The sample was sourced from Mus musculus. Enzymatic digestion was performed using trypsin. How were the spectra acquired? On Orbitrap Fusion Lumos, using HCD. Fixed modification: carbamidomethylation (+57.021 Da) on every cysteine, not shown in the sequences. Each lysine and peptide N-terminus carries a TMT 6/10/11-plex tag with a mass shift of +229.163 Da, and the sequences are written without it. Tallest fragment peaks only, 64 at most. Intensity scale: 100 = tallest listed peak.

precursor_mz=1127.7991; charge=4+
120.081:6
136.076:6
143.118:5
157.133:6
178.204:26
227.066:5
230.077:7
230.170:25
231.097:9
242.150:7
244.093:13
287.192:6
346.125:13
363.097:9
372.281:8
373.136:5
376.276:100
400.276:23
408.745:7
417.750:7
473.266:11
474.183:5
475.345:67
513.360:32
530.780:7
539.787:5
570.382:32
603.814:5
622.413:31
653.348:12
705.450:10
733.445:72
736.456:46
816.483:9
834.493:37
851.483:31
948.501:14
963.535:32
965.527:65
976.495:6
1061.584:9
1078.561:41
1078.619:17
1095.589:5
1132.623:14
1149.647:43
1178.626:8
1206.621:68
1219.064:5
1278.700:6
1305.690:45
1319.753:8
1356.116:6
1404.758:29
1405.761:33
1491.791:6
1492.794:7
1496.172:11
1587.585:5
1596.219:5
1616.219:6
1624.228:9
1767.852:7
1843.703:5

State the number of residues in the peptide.
38 residues in total.

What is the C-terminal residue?
K (lysine).

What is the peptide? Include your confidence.
GILGYTEDQVVSCDFNSNSHSSTFDAGAGIALNDNFVK
Reliability: secure

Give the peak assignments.
y1 (376.28), y2 (475.35), y3 (622.41), y4 (736.46), y5 (851.48), y6 (965.53), y7 (1078.62), y8 (1149.65), y10 (1319.75), b1 (287.19), b2 (400.28), b3 (513.36), b4 (570.38), b5 (733.45), b6 (834.49), b7 (963.54), b8 (1078.56), b9 (1206.62), b10 (1305.69), b11 (1404.76), b12 (1491.79), y6-17 (948.50), y7-17 (1061.58), y8-17 (1132.62), y17-17(2+) (976.50), b6-18 (816.48), b23-17(2+) (1356.12), a2 (372.28), a5 (705.45), a9 (1178.63), int ND (230.08), int TE (231.10), int AGI (242.15), int DQ (244.09), int TED (346.13), int SCD (363.10), int EDQ (373.14), int TEDQ (474.18), Imm-F (120.08), Imm-Y (136.08), tag ion (230.17), b11 M+1 (1405.76), b12 M+1 (1492.79)

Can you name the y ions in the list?
y1, y2, y3, y4, y5, y6, y7, y8 and y10.